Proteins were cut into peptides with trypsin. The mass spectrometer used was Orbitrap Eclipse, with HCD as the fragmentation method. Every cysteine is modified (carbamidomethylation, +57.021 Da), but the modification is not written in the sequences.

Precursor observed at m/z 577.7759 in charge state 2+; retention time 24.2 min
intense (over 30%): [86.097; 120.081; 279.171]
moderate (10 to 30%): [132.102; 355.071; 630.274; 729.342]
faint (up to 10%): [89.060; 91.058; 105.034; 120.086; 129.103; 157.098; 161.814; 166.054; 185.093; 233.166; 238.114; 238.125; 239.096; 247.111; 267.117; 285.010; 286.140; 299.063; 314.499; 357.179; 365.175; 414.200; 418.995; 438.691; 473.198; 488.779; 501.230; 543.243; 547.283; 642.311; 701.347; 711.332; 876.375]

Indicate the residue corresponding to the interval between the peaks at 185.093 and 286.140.
The gap amounts to 101.047; the matching residue is threonine (T) at residue mass 101.048.

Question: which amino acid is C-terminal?
Leucine or isoleucine, L/I.

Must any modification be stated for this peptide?
Yes. To report: oxidation on M8.

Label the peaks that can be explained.
132.102 (y1) | 279.171 (y2) | 185.093 (b2) | 286.140 (b3) | 501.230 (b5) | 630.274 (b6) | 729.342 (b7) | 876.375 (b8) | 711.332 (b7-H2O) | 157.098 (a2) | 701.347 (a7) | 247.111 (int VM[Oxidation]) | 357.179 (int QEV) | 414.200 (int PTSQ) | 543.243 (int PTSQE) | 642.311 (int PTSQEV) | 86.097 (imm L/I) | 120.081 (imm F)

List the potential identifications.
SPTSQEVM[Oxidation]FL
How sure: almost certain, 99%

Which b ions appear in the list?
b2, b3, b5, b6, b7 and b8.